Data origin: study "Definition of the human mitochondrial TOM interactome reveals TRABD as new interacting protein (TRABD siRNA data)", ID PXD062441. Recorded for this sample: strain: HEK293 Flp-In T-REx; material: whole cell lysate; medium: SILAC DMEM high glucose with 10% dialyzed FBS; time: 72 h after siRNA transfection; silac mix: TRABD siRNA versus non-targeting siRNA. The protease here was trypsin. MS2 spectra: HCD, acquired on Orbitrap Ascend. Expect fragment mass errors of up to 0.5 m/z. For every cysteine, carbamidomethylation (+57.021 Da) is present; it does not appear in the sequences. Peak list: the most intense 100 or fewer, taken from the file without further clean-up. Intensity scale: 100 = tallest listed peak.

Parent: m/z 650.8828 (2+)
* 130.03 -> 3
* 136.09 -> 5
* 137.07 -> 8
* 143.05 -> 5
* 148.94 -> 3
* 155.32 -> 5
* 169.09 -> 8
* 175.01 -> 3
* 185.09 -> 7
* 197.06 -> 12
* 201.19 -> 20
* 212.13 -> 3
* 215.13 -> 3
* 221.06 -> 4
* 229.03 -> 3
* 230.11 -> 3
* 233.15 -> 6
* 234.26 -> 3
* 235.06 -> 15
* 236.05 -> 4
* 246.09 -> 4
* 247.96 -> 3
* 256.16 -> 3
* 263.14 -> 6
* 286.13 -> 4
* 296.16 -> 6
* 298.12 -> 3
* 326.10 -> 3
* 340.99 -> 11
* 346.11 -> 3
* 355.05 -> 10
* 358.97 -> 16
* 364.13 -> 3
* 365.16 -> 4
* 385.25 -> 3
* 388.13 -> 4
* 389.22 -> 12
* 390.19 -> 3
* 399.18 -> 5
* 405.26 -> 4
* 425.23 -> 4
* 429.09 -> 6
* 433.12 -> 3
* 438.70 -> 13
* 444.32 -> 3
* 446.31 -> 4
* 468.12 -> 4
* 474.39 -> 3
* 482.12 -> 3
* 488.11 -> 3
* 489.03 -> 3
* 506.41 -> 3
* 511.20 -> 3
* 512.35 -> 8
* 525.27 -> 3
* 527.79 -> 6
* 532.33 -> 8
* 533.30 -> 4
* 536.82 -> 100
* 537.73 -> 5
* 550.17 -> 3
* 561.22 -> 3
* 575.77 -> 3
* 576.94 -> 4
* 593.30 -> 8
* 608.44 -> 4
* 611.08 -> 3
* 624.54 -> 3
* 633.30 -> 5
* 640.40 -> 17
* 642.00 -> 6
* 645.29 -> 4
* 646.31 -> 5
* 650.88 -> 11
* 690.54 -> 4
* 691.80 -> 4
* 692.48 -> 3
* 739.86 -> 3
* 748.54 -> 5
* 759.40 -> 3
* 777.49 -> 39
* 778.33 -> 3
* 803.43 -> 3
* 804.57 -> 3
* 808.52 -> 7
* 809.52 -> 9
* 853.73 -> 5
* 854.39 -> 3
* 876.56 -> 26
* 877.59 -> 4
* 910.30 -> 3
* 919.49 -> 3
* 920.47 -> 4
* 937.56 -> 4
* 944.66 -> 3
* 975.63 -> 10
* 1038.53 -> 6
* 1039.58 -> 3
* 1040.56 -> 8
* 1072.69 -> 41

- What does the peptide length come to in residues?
  The peptide has 11 residues.

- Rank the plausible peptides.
  DIPVVHQLLTR[+10.0083] - 99%

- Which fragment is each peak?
  185.09,y1
286.13,y2
512.35,y4
640.40,y5
777.49,y6
389.22,y6(2+)
876.56,y7
438.70,y7(2+)
975.63,y8
1072.69,y9
536.82,y9(2+)
326.10,b3
425.23,b4
506.41,b5-H2O
201.19,a2
298.12,a3
778.33,y6 iso1
877.59,y7 iso1

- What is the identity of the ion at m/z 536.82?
  Identity of m/z 536.82: y9(2+) - the last 9 residues (PVVHQLLTR), charge 2+.

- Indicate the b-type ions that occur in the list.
  b3 and b4.